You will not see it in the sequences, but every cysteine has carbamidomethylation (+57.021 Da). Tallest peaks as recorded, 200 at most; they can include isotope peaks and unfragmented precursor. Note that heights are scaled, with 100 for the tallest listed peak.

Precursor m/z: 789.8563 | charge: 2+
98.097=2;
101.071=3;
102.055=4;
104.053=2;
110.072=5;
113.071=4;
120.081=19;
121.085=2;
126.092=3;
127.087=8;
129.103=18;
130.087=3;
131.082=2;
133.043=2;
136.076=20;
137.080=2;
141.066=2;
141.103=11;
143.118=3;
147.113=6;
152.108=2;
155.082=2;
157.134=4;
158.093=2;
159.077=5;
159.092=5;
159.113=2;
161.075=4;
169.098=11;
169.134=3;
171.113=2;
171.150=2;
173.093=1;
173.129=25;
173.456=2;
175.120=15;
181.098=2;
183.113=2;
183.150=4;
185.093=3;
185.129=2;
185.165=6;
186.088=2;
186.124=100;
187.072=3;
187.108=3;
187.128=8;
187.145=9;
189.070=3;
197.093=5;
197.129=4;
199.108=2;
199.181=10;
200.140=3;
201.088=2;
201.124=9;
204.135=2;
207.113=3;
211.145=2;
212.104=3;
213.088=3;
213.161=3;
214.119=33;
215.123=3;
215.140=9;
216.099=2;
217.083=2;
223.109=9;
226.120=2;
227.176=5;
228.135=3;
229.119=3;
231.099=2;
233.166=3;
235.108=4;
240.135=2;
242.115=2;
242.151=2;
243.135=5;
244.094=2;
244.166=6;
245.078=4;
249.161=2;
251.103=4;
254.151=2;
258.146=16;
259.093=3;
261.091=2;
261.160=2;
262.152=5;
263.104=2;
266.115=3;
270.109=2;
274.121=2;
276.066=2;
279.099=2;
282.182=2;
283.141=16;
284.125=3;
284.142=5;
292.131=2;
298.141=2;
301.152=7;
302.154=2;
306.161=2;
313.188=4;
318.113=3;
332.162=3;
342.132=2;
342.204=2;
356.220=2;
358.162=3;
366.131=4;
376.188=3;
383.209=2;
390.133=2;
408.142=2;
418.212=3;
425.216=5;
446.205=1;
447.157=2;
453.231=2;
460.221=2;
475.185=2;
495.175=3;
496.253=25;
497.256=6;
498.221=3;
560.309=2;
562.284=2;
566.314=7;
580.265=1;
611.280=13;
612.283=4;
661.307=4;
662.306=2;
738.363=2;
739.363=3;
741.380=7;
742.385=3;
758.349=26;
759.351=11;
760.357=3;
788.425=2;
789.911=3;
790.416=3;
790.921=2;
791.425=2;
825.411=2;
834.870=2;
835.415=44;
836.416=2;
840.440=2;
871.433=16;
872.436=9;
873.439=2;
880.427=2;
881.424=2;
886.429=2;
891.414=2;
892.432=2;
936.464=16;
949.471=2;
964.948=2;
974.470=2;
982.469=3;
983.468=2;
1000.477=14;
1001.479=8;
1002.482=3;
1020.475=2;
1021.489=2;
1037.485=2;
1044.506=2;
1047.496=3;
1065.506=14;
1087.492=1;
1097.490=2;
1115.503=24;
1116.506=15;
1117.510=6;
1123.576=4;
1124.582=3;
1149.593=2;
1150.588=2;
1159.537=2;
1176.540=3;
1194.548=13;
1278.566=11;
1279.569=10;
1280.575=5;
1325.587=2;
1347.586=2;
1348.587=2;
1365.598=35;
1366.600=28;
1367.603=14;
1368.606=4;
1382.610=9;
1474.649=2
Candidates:
1. NVSYDELFDAYSR (0.99)
Modified residues: none
Chemical formula: C70H99N17O25
Calculated mass: 1577.6998 Da
Explained intensity: 57%
Bonds covered: 11 of 12
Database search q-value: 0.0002
Precursor neutral mass: 1577.698 Da
Order not shown by the fragments: N1-V2
Peak identities: 186.12 = a2+, 1365.60 = y11+, 214.12 = b2+, 1366.60 = y11+ isotope, 758.35 = y6+, 496.25 = y4+, 1115.50 = y9+, 136.08 = imm Y, 120.08 = imm F, 283.14 = b3-H2O+, 871.43 = y7+, 1116.51 = y9+ isotope, 175.12 = y1+, 1000.48 = y8+, 1367.60 = y11+ 2nd isotope, 611.28 = y5+, 1278.57 = y10+, 169.10 = internal-VS-H2O, 759.35 = y6+ isotope, 1279.57 = y10+ isotope, 872.44 = y7+ isotope, 223.11 = internal-SY-CO, 215.14 = internal-EL-CO, 1001.48 = y8+ isotope, 187.13 = a2+ isotope, 301.15 = b3+, 1117.51 = y9+ 2nd isotope, 497.26 = y4+ isotope, 425.22 = y3+, 262.15 = y2+, 197.09 = b2-NH3+, 159.08 = internal-DA-CO, 1280.58 = y10+ 2nd isotope, 243.14 = internal-EL, 284.14 = b3-H2O+ isotope, 102.06 = imm E, 245.08 = internal-DE, 251.10 = internal-SY, 612.28 = y5+ isotope, 366.13 = internal-SYD, 1368.61 = y11+ 3rd isotope, 235.11 = internal-AY, 376.19 = internal-LFD, 187.11 = internal-VS, 982.47 = y8-H2O+, 207.11 = internal-AY-CO, 1002.48 = y8+ 2nd isotope, 187.07 = internal-DA, 215.12 = b2+ isotope, 358.16 = internal-DEL, 760.36 = y6+ 2nd isotope, 233.17 = internal-LF-CO, 495.18 = internal-SYDE, 284.13 = b3-NH3+, 279.10 = internal-YD, 263.10 = internal-FD, 261.16 = internal-LF, 873.44 = y7+ 2nd isotope, 983.47 = y8-H2O+ isotope, 159.11 = internal-VS-CO, 137.08 = imm Y isotope, 217.08 = internal-DE-CO, 408.14 = internal-YDE, 1347.59 = y11-H2O+, 158.09 = y1-NH3+, 121.09 = imm F isotope, 1097.49 = y9-H2O+, 390.13 = internal-YDE-H2O, 302.15 = b3+ isotope, 1348.59 = y11-H2O+ isotope, 446.21 = b4-H2O+

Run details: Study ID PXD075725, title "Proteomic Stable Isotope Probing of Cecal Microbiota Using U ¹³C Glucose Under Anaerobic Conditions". Sample details: organism: mouse cecal microbiota; treatment: 100% U-13C glucose labelling; medium: deoxygenated M9 medium with 0.3 g/L sodium thioglycolate; setting: anaerobic incubation. Digested with trypsin. The peptide ions were fragmented by HCD; the mass spectrometer was Orbitrap Fusion Lumos.